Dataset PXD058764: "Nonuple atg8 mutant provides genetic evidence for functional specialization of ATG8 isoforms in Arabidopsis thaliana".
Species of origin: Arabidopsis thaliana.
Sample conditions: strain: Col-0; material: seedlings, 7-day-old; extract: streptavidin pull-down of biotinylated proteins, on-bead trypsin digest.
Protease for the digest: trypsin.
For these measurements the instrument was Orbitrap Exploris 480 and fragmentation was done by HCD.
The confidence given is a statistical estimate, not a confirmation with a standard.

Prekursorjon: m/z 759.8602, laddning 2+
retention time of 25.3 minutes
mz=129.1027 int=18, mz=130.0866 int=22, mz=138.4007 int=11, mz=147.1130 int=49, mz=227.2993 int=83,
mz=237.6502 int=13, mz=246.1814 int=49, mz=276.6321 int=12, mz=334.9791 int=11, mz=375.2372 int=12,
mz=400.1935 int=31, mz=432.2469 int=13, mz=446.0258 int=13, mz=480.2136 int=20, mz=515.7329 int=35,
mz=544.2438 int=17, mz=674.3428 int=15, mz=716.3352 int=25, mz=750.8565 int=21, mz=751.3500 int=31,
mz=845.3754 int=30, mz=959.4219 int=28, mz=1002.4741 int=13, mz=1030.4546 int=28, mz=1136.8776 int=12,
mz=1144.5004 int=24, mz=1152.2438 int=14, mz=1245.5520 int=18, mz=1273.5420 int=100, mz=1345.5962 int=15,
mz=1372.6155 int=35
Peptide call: RQDASSAENAGGEVK
P(correct): 99%
Lower-ranked matches: -
Elemental formula: C59H99N21O26
Precursor mass error: -0.8 ppm
Matched intensity: 76%
Backbone bonds with an ion: 9 of 14
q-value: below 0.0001
Measured neutral mass: 1517.706 Da
Order not fixed by the main ion series: R1-D3, A4-A7
Fragment ions: y1 = 147.1130 | y2 = 246.1814 | y4 = 432.2469 | y7 = 674.3428 | b3 = 400.1935 | b7 = 716.3352 | b8 = 845.3754 | b9 = 959.4219 | b9++ = 480.2136 | b10 = 1030.4546 | b10++ = 515.7329 | b11++ = 544.2438 | b12 = 1144.5004 | b13 = 1273.5420 | b14 = 1372.6155 | y1-H2O = 129.1027 | y1-NH3 = 130.0866 | y14-NH3 = 1345.5962 | a13 = 1245.5520 | precursor-H2O++ = 750.8565 | precursor-NH3++ = 751.3500